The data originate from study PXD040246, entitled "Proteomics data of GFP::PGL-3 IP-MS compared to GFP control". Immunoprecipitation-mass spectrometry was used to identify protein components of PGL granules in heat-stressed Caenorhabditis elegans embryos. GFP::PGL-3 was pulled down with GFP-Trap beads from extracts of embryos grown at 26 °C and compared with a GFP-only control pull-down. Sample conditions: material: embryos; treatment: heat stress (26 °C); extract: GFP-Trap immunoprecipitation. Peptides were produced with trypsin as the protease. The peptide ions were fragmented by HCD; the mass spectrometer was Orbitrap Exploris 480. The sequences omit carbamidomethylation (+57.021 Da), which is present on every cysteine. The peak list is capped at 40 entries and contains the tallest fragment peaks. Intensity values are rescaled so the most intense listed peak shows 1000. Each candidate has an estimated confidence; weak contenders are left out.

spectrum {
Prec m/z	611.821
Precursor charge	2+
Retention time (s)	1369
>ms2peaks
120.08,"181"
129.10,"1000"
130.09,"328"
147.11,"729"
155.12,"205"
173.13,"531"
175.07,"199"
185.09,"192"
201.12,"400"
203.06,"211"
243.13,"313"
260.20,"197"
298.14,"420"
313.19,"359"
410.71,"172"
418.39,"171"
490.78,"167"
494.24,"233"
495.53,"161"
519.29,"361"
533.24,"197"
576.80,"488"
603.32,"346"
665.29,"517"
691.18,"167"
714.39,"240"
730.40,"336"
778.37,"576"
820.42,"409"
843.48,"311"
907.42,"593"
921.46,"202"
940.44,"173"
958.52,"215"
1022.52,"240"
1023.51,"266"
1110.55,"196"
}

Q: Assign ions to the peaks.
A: 129.10 -> y1-H2O, 130.09 -> y1-NH3, 147.11 -> y1, 173.13 -> a2, 201.12 -> b2, 260.20 -> y2, 603.32 -> p-NH3++, 820.42 -> y7, 921.46 -> y8, 958.52 -> y9-CH4SO, 1022.52 -> y9

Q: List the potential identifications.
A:
1. LSTTNEM[Oxidation]VAIK	near certain, 99%

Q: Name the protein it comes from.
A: Glycogen synthase kinase-3 (gsk-3, Q9U2Q9), residues 55 to 65.

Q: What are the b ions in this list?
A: b2.